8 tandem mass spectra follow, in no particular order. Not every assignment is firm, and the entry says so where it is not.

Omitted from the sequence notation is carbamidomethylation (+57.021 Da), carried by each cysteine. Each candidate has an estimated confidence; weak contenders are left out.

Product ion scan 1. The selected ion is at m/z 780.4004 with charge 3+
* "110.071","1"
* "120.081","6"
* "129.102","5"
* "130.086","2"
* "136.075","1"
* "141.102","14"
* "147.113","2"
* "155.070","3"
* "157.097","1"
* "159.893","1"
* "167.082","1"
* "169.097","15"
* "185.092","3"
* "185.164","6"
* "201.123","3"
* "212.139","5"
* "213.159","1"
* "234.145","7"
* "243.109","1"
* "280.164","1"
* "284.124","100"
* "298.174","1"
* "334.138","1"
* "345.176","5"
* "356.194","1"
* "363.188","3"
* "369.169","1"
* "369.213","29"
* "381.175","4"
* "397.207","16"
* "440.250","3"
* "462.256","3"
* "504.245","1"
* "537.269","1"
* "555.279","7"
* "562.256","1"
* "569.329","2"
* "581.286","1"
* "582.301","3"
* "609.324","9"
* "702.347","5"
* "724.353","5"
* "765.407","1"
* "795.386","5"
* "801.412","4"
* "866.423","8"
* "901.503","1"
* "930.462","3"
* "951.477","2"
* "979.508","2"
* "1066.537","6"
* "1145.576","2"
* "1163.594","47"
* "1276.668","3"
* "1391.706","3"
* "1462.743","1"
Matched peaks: no assignments
Candidate sequences: no peptide assigned

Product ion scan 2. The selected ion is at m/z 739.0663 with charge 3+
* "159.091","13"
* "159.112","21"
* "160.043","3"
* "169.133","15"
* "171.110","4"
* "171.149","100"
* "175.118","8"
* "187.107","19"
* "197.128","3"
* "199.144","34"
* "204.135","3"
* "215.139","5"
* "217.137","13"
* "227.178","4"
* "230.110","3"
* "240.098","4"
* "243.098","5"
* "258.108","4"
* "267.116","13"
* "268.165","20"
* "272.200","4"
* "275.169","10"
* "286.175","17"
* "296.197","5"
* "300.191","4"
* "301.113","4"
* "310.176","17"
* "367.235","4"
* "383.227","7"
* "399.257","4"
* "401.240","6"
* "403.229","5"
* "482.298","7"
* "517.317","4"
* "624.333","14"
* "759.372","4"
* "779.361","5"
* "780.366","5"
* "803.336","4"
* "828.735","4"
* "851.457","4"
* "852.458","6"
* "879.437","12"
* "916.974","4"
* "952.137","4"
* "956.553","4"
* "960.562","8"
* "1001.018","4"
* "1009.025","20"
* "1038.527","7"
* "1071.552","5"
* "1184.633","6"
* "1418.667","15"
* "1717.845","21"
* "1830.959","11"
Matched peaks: no assignments
Candidate sequences: unassigned

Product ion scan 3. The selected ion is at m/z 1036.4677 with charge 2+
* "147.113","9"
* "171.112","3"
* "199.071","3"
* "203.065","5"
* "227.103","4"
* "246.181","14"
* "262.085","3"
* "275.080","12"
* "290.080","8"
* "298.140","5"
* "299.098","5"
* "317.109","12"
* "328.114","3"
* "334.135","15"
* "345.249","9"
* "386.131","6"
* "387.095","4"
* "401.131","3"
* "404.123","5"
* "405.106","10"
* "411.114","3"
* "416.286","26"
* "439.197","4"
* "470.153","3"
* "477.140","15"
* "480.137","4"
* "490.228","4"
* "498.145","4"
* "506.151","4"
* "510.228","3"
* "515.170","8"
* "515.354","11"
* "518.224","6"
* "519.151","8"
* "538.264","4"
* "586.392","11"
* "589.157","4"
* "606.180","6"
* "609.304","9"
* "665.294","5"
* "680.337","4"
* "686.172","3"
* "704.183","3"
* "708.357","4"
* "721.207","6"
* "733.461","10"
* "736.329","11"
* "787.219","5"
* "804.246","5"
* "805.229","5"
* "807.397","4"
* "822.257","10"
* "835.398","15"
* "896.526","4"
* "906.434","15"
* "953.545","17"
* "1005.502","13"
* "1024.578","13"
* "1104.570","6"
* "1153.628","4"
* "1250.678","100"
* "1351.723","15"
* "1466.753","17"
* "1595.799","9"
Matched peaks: no assignments
Candidate sequences: no reliable match

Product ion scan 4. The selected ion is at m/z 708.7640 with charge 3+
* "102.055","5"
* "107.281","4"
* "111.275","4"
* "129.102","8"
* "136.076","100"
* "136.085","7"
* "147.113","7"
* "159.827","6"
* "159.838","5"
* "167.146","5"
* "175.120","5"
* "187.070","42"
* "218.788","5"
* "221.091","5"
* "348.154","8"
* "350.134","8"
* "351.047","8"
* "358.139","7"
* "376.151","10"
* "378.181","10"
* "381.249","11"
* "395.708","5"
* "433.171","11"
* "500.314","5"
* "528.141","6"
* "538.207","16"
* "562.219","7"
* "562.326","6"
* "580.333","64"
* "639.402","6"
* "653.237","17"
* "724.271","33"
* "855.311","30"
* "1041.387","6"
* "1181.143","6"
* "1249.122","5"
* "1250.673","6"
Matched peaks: no assignments
Candidate sequences: none found

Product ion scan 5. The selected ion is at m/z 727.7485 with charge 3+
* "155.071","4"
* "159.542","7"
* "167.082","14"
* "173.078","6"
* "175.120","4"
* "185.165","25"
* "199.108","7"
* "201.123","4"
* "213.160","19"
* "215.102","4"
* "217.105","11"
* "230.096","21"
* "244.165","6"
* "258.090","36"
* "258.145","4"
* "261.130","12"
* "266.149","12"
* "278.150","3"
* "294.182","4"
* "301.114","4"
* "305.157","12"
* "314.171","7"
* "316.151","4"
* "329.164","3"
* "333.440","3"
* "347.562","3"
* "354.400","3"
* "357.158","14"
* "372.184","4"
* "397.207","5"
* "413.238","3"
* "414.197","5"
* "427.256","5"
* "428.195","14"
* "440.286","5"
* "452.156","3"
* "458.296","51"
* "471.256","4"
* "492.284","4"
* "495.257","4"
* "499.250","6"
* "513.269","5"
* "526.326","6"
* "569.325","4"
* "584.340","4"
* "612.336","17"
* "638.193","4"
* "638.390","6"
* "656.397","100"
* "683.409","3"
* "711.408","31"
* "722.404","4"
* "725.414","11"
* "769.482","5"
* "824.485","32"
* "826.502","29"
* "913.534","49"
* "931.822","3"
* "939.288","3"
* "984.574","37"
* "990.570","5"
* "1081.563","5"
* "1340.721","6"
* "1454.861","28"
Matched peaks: no assignments
Candidate sequences: no reliable match

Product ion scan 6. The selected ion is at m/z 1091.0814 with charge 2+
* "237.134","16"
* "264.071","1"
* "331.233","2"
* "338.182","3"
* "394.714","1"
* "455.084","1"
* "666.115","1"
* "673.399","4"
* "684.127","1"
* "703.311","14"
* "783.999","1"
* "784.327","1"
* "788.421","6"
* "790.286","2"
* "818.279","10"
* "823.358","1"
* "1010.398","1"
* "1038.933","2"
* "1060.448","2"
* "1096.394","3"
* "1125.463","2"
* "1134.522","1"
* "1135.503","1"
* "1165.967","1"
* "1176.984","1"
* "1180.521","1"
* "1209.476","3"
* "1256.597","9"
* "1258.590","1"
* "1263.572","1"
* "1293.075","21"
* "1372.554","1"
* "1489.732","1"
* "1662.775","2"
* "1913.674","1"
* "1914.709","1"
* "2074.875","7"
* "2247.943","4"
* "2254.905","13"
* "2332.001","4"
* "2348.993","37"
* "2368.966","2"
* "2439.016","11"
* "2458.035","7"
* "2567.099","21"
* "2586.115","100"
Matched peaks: no assignments
Candidate sequences: no confident match

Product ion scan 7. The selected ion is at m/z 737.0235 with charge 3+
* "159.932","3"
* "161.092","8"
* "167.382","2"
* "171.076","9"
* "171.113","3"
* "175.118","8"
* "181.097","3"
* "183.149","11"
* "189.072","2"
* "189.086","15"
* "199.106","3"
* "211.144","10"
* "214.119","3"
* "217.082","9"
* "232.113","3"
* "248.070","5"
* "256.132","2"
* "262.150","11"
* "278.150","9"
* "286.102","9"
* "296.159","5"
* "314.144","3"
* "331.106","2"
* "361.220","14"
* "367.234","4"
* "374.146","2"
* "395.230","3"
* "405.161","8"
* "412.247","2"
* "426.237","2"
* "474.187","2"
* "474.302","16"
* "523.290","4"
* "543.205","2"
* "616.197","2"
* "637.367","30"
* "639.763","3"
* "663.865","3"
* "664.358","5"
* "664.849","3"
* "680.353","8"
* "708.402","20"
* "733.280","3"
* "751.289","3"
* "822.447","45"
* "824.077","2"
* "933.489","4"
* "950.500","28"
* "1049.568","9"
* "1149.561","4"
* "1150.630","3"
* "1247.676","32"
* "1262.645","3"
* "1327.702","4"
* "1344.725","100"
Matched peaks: no assignments
Candidate sequences: unidentified

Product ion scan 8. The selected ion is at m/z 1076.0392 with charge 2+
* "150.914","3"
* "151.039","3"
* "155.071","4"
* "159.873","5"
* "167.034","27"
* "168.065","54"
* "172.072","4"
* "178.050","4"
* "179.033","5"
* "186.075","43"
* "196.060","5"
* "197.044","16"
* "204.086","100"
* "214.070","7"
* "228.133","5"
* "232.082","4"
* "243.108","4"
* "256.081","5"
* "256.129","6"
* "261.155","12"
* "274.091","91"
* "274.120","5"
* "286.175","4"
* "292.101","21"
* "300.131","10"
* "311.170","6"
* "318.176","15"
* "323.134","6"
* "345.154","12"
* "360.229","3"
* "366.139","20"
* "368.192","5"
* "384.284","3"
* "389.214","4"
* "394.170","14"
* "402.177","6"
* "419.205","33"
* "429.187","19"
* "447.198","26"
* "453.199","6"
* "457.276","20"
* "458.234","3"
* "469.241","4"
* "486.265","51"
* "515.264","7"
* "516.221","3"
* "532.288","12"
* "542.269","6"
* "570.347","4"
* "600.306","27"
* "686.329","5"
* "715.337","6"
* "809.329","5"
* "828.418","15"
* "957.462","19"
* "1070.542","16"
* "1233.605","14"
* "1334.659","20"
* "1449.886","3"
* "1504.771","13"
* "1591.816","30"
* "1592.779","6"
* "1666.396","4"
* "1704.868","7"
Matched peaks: no assignments
Candidate sequences: no confident match

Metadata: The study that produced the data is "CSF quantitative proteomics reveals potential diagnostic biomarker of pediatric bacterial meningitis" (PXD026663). The origin of the sample is Homo sapiens. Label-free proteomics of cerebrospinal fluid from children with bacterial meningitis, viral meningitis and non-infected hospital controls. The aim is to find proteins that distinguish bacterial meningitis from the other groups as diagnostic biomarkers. Proteins were subjected to digestion with trypsin. Which instrument? Q Exactive. Fragment peaks have been charge-reduced to 1+ wherever their charge could be determined.